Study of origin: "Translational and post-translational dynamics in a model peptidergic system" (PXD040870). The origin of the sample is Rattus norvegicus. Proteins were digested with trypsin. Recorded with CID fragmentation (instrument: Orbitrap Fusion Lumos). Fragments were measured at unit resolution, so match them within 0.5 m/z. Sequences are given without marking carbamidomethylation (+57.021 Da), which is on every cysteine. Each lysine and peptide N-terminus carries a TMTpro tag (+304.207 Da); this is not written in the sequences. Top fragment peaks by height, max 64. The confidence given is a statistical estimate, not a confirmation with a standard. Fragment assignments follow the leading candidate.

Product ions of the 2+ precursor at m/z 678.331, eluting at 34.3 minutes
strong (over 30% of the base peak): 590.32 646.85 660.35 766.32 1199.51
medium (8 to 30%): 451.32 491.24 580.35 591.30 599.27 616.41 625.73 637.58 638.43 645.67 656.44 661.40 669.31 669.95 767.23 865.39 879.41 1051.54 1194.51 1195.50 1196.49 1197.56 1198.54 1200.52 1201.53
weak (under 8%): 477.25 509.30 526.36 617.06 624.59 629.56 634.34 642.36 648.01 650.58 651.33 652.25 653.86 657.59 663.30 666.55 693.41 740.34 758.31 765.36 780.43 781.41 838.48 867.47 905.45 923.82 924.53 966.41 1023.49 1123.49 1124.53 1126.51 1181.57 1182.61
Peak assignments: 477.25 (y5+); 590.32 (y6+ +I); 865.39 (y8+ +CD); 491.24 (b2+ +GE); 651.33 (b3+ +C); 766.32 (b4+ +D); 879.41 (b5+ +I); 966.41 (b6+ +S); 1023.49 (b7+ +G); 1124.53 (b8+ +T); 1181.57 (b9+ +G); 669.31 (precursor-H2O++); 591.30 (y6+ M+1); 652.25 (b3+ M+1); 767.23 (b4+ M+1); 1182.61 (b9+ M+1)
Rank 1: GECDISGTGR (99%)
Mods: only the fixed ones; Calculated monoisotopic mass: 1354.6472 Da; Matched intensity: 35%; Bond coverage: 8 of 9; Protein's organism: Rattus norvegicus; Neutral mass: 1354.647 Da; Order not shown by the fragments: G1-E2